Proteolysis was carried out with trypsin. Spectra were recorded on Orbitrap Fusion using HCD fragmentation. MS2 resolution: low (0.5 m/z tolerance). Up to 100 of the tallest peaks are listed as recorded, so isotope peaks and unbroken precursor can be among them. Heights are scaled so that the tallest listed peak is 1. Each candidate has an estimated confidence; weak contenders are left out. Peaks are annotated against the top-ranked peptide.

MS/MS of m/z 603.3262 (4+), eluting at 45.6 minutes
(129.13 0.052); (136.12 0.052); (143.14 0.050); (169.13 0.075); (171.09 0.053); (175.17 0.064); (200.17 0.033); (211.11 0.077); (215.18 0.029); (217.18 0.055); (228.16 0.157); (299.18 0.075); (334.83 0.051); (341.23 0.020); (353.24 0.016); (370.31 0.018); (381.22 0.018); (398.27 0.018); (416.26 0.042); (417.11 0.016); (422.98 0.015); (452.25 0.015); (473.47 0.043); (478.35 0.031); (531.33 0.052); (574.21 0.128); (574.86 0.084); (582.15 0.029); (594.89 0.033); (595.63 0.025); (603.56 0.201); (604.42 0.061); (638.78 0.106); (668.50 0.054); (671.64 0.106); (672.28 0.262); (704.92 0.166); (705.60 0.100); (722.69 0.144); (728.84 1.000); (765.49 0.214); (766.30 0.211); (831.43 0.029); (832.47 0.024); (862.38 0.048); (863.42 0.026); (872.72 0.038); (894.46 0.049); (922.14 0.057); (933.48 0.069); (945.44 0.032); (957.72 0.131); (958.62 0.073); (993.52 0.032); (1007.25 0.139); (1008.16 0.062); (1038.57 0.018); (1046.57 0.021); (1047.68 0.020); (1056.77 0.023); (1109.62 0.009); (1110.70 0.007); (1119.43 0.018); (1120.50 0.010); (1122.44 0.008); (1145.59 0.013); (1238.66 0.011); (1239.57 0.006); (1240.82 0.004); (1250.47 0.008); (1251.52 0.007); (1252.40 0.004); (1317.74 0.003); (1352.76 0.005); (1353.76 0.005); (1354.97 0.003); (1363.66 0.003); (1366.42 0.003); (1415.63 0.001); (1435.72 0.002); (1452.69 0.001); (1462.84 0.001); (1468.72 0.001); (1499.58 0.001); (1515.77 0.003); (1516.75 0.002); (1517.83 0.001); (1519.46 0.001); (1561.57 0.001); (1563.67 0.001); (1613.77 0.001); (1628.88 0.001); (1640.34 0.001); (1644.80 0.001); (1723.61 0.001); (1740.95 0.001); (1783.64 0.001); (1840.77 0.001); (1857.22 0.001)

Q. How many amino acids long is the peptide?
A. 21 residues.

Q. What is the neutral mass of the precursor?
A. 2409.276 Da, found by subtracting 1.00728 from the m/z and multiplying the difference by 4.

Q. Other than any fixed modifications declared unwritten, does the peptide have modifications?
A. None to report.

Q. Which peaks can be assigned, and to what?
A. 175.17: y1 | 531.33: y4 | 668.50: y5 | 334.83: y5++ | 831.43: y6 | 945.44: y7 | 473.47: y7++ | 582.15: y14+++ | 922.14: y15++ | 957.72: y16++ | 638.78: y16+++ | 1007.25: y17++ | 671.64: y17+++ | 1056.77: y18++ | 704.92: y18+++ | 728.84: y19+++ | 228.16: b2 | 299.18: b3 | 894.46: b9 | 722.69: y19-H2O+++ | 211.11: b2-NH3 | 200.17: a2 | 765.49: y20-H2O+++ or y20-NH3+++ | 136.12: immonium Y

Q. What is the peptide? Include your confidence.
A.
* VQAVVAVARELEAENYHDIKR | confident, 99%